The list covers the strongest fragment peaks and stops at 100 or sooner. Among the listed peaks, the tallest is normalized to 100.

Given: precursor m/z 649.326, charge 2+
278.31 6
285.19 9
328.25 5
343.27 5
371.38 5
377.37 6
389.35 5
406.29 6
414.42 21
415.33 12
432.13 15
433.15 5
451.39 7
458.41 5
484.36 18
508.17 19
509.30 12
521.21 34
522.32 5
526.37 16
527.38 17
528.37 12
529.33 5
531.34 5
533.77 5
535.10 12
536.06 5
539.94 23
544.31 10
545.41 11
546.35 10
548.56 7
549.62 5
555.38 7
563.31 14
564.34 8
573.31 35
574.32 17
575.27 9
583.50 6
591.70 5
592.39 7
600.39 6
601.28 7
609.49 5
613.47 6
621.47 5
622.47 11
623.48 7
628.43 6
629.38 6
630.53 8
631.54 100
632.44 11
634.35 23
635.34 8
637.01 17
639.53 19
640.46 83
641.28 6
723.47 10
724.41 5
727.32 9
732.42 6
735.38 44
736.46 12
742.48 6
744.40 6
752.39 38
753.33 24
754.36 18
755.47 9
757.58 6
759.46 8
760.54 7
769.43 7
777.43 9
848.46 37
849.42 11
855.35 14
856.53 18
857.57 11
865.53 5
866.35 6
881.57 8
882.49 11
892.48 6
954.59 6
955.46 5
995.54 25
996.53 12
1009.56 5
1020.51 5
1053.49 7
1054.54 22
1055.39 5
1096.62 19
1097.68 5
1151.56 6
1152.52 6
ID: NSTFLTLDQMK, firm, 99%
PTMs: none; Intensity explained: 32%; Cleavages seen: 9 of 10; Order not fixed by the main ion series: N1-S2
Ions assigned: 278.31 [y2]; 285.19 [b3-H2O]; 406.29 [y3]; 432.13 [b4-H2O]; 521.21 [y4]; 522.32 [y4 iso1]; 563.31 [b5]; 634.35 [y5]; 635.34 [y5 iso1]; 640.46 [parent-H2O^2+]; 735.38 [y6]; 736.46 [y6 iso1]; 759.46 [b7-H2O]; 777.43 [b7]; 848.46 [y7]; 849.42 [y7 iso1]; 892.48 [b8]; 995.54 [y8]; 996.53 [y8 iso1]; 1020.51 [b9]; 1096.62 [y9]; 1097.68 [y9 iso1]; 1151.56 [b10]; 1152.52 [b10 iso1]

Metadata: Organisms in this study: Bathymodiolus thermophilus and Bathymodiolus azoricus. The sample: material: gill tissue. The enzyme used for digestion was trypsin. Fragments were measured at unit resolution, so match them within 0.5 m/z.